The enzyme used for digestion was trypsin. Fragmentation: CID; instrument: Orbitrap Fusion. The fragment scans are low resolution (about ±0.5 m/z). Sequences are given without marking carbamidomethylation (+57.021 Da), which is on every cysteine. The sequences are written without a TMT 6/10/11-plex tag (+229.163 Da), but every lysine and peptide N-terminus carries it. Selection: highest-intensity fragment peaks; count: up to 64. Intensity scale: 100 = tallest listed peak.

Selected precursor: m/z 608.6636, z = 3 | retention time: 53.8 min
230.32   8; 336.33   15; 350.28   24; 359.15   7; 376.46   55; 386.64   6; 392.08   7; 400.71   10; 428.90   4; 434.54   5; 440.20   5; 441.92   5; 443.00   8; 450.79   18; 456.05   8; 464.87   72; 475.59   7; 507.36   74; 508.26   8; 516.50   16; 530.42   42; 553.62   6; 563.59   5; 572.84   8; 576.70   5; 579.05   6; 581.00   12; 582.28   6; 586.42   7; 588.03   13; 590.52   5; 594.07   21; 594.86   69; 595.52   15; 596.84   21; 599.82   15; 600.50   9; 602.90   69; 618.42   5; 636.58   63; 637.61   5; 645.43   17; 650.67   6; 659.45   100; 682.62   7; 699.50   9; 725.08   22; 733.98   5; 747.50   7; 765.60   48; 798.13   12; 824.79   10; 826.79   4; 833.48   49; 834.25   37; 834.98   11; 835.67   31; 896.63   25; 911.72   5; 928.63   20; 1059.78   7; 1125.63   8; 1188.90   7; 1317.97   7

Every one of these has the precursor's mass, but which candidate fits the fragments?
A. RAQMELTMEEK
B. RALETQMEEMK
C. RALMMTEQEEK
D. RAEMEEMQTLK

Option B: RALETQMEEMK.

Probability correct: 0.99
Fragment assignments:
376.46 → y1 +K
507.36 → y2 +M
636.58 → y3 +E
765.60 → y4 +E
896.63 → y5 +M
1125.63 → y7 +TQ
563.59 → y7^2
699.50 → b4
350.28 → b4^2
400.71 → b5^2 +T
928.63 → b6 +Q
464.87 → b6^2
1059.78 → b7 +M
530.42 → b7^2
1188.90 → b8 +E
594.86 → b8^2
1317.97 → b9 +E
659.45 → b9^2
725.08 → b10^2 +M
618.42 → y3-18
747.50 → y4-18
553.62 → b3-17
682.62 → b4-17
392.08 → b5-18^2
911.72 → b6-17
456.05 → b6-18^2
650.67 → b9-18^2
602.90 → precursor-18^3
508.26 → y2 M+1
637.61 → y3 M+1